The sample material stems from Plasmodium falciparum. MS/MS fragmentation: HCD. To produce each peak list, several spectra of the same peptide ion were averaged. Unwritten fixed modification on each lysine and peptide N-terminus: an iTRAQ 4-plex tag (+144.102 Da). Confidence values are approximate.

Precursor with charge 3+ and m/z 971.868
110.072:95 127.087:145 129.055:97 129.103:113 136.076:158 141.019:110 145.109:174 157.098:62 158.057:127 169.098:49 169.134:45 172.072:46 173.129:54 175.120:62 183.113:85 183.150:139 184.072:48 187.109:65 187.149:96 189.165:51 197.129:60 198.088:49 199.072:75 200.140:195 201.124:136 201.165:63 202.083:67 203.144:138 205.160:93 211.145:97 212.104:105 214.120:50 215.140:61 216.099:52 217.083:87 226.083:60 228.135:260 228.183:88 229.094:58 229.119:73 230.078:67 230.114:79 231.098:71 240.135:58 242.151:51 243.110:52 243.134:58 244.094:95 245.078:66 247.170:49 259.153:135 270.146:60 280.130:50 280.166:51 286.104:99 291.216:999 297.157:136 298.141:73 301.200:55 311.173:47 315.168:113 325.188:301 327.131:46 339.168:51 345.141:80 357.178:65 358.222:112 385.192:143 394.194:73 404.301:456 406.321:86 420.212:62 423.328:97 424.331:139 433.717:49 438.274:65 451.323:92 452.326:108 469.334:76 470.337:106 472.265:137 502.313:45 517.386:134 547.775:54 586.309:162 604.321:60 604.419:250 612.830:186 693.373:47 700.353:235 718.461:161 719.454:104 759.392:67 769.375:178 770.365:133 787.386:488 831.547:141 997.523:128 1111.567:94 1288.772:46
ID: NVNNNSPINLSESVTQNIINSLLK
Estimated probability: 99%
Monoisotopic mass: 2912.5811 Da; Intensity explained: 44%; Bond coverage: 14 of 23
Ion assignments: y1 291.216; b6 787.386; y2 404.301; internal-PIN 325.188; y4 604.419; b5 700.353; b6-18 769.375; cleaved tag 145.109; b4 586.309; y5 718.461; y6 831.547; b3 472.265; internal-NLS-18 297.157; b1 259.153; y3 517.386; b6-17 770.365; b8 997.523; internal-NLS 315.168; b2 358.222; y5 M+1 719.454; b9 1111.567; a6 759.392; internal-PINL 438.274